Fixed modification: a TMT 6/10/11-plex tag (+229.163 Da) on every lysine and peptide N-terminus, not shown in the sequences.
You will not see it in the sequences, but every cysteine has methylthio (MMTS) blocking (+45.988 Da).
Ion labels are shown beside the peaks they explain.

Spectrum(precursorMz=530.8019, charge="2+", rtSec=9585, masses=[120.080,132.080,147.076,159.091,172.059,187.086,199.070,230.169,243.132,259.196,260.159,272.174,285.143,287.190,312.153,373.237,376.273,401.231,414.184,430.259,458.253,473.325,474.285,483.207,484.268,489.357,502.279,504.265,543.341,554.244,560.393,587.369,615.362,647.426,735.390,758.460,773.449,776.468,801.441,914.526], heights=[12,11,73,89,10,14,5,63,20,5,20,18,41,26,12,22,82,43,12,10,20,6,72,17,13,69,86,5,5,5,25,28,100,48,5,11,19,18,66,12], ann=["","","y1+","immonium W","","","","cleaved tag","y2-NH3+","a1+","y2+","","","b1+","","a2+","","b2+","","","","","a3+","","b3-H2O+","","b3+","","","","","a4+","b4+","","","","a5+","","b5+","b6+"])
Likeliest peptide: GNTIWIQ (prob. 99%)
Modified residues: only the fixed ones; Elemental formula: C46[13C]4H78N11[15N]O13; Explained intensity: 62%; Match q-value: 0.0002; Precursor neutral mass: 1059.589 Da; Residues whose order the peaks leave open: none

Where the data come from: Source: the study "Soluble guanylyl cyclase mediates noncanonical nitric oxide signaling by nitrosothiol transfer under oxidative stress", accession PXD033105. Species in the dataset: Mus musculus and Rattus norvegicus. Proteins digested with trypsin, TMT 10-plex labelled, pooled, high-pH RP fractionated; biotinylated (formerly S-nitrosated) peptides enriched by avidin affinity; nano-LC C18 on Orbitrap, data-dependent CID MS/MS. Peptides were generated by digestion with trypsin. Instrument of acquisition: Q Exactive HF.